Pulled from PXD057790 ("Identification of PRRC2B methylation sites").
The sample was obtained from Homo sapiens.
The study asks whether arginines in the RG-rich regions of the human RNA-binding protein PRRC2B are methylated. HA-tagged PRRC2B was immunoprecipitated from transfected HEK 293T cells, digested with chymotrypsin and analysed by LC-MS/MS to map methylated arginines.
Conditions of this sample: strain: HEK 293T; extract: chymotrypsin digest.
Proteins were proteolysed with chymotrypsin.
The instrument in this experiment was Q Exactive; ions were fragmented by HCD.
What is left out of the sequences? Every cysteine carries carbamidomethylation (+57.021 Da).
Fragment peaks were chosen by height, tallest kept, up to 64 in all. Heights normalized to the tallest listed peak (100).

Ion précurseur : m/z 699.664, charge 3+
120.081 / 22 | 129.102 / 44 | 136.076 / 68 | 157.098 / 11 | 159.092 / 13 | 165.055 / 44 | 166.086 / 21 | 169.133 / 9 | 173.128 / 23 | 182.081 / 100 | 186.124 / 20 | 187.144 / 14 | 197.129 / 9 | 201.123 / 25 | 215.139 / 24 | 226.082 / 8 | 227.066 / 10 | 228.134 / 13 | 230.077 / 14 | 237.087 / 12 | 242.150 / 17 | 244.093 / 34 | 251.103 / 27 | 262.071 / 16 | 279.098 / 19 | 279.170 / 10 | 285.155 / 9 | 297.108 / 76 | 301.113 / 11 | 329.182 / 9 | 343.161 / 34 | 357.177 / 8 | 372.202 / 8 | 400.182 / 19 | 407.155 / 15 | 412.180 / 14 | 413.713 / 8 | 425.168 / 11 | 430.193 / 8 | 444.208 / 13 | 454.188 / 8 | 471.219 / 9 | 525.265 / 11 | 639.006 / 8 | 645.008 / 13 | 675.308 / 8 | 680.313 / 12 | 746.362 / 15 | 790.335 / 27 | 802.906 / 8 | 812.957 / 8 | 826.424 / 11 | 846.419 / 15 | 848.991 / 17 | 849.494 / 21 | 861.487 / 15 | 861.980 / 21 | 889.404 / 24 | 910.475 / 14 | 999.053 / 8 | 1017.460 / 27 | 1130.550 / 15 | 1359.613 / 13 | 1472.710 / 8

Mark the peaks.
y1	182.081
y2	297.108
y3	425.168
b2	186.124
b3	372.202
b6	675.308
b7	790.335
b8	889.404
b9	1017.460
b10	1130.550
b12	1359.613
b12++	680.313
b13	1472.710
y2-H2O	279.098
y3-H2O	407.155
SLQ internal	329.182
DVQ internal	343.161
LQD internal	357.177
NDIS internal	430.193
SLQD internal	444.208
QIND internal	471.219
imm. Y	136.076
imm. W	159.092

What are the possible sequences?
#1 GKWSTDDVQINDISLQDY (99%)

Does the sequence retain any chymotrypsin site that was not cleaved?
2 altogether: after W3 and L15.

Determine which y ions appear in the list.
y1, y2 and y3.

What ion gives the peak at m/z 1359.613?
m/z 1359.613, ion b12, the first 12 residues (GKWSTDDVQIND), charge 1+.